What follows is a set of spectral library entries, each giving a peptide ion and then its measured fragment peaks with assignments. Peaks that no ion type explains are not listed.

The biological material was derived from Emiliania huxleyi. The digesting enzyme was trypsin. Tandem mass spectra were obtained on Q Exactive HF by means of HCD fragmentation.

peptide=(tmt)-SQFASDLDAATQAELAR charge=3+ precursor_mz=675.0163
592.33 (I=100) [b3]
175.12 (I=97) [y1]
120.08 (I=93) [imm. F]
445.26 (I=80) [b2]
230.17 (I=78) [cleaved tag]
865.43 (I=64) [b6]
559.32 (I=43) [y5]
663.37 (I=40) [b4]
359.24 (I=36) [y3]
201.12 (I=34) [DL-CO internal]
564.33 (I=23) [a3]
246.16 (I=23) [y2]
229.12 (I=21) [DL internal]
488.28 (I=21) [y4]
317.20 (I=20) [b1]
158.09 (I=19) [y1-NH3]
788.43 (I=16) [y7]
230.11 (I=14) [TQ internal]
229.13 (I=12) [y2-NH3]
203.07 (I=12) [SD internal]
159.08 (I=12) [AS internal]
155.08 (I=12) [AT-H2O internal]
750.40 (I=11) [b5]
859.46 (I=10) [y8]
427.25 (I=10) [b2-H2O]
201.09 (I=9) [AE internal]
431.18 (I=9) [SDLD internal]
344.15 (I=9) [DLD internal]
687.38 (I=9) [y6]
141.07 (I=9) [AS-H2O internal]
342.21 (I=8) [y3-NH3]
173.09 (I=8) [AT internal]
417.27 (I=7) [a2]
187.07 (I=7) [DA internal]
212.10 (I=7) [TQ-H2O internal]
335.19 (I=7) [y6-H2O^2]
Est. probability: 0.99

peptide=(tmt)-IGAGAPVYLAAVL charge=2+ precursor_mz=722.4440
136.08 (I=100) [imm. Y]
599.37 (I=65) [b5]
795.49 (I=56) [b7]
958.56 (I=34) [b8]
230.17 (I=13) [cleaved tag]
169.13 (I=11) [PV-CO internal]
249.16 (I=9) [YL-CO internal]
197.13 (I=9) [PV internal]
528.34 (I=8) [b4]
277.15 (I=6) [YL internal]
360.19 (I=6) [PVY internal]
571.38 (I=5) [a5]
767.50 (I=5) [a7]
185.13 (I=5) [LA internal]
143.12 (I=5) [AV-CO internal]
343.25 (I=4) [b1]
930.56 (I=3) [a8]
171.11 (I=3) [AV internal]
157.13 (I=3) [LA-CO internal]
471.31 (I=3) [b3]
231.17 (I=3) [y2]
696.43 (I=3) [b6]
400.28 (I=2) [b2]
256.17 (I=2) [LAA internal]
348.19 (I=2) [YLA internal]
315.26 (I=2) [a1]
143.08 (I=1) [AA internal]
169.10 (I=1) [AP internal]
115.09 (I=1) [AA-CO internal]
Est. probability: 0.99